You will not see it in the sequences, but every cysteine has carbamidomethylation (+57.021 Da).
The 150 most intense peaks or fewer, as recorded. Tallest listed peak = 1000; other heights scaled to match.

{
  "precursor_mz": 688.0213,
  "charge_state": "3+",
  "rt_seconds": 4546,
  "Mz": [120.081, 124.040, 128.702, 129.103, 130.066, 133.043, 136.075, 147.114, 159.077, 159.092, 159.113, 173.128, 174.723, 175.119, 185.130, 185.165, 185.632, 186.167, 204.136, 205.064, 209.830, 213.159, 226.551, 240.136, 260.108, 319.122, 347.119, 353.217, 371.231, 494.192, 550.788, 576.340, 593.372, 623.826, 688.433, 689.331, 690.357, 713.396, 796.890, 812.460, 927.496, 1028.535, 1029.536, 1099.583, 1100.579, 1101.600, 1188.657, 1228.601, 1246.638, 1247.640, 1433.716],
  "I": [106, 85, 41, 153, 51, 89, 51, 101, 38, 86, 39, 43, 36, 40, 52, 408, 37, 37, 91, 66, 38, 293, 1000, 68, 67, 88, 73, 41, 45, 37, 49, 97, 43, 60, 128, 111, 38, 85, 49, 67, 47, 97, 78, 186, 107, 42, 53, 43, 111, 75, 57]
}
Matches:
1. VLASVCWFATDVHSATLGK 99%
Chemical formula: C93H144N24O27S | Theoretical neutral mass: 2061.0353 Da | Precursor error: +3.3 ppm | Source protein: Dienelactone hydrolase domain-containing protein (FOMPIDRAFT_154233, S8FST8) | Protein positions: 147-165 | Observed mass: 2061.042 Da | Stretches of unproven order: V1-L2, A3-S4, C6-W7, S14-T16
Peak annotations: {"120.08": "immonium F", "129.10": "y1-H2O", "133.04": "immonium C(cam)", "147.11": "y1", "159.08": "AS internal", "159.09": "immonium W", "159.11": "y3 2+", "185.13": "LA internal", "185.17": "a2", "186.17": "a2 13C", "204.14": "y2", "213.16": "b2", "260.11": "VC internal", "319.12": "CW-CO internal", "347.12": "CW internal", "353.22": "b4-H2O", "371.23": "b4", "576.34": "y6", "623.83": "y12 2+", "713.40": "y7", "796.89": "y14 2+", "812.46": "y8", "927.50": "y9", "1028.54": "y10", "1029.54": "y10 13C", "1099.58": "y11", "1100.58": "y11 13C", "1246.64": "y12", "1247.64": "y12 13C"}

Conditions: The sample was obtained from Fomitopsis pinicola. Proteolysis: trypsin. Data were collected on Orbitrap Exploris 480.